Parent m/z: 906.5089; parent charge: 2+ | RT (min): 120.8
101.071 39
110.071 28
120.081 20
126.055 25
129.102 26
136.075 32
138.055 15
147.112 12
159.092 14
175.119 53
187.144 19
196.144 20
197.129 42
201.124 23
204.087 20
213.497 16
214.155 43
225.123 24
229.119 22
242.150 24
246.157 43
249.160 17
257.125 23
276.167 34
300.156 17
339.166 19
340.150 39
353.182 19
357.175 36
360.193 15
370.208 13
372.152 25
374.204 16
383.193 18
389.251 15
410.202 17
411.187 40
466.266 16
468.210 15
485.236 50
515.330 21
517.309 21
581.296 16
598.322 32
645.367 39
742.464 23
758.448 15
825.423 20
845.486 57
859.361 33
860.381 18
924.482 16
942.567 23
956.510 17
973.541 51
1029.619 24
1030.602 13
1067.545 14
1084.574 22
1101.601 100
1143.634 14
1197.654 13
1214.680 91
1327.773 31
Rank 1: LDQQLLQQSIQQITR (fairly confident, 90%)
Formula: C77H134N24O26
Monoisotopic mass: 1810.9901 Da
Mass error: +7.2 ppm
Matched intensity: 57%
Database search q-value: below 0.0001
Residues the ladder does not order: L1-D2
Peak assignments:
101.07: Q immonium
175.12: y1
201.12: a2
214.16: int(QL-CO)
229.12: b2
242.15: int(QL)
257.13: int(QQ)
276.17: y2
339.17: b3-H2O
340.15: b3-NH3
357.18: b3
370.21: int(QQL)
372.15: int(DQQ)
389.25: y3
468.21: b4-NH3
485.24: b4
517.31: y4
581.30: b5-NH3
598.32: b5
645.37: y5
758.45: y6
845.49: y7
956.51: y8-NH3
973.54: y8
1084.57: y9-NH3
1101.60: y9
1197.65: y10-NH3
1214.68: y10
1327.77: y11

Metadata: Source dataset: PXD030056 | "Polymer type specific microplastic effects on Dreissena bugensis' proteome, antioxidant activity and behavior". Species of origin: Dreissena rostriformis bugensis. Recorded for this sample: material: digestive gland. Digestion was done with trypsin. MS/MS acquired on Q Exactive HF-X.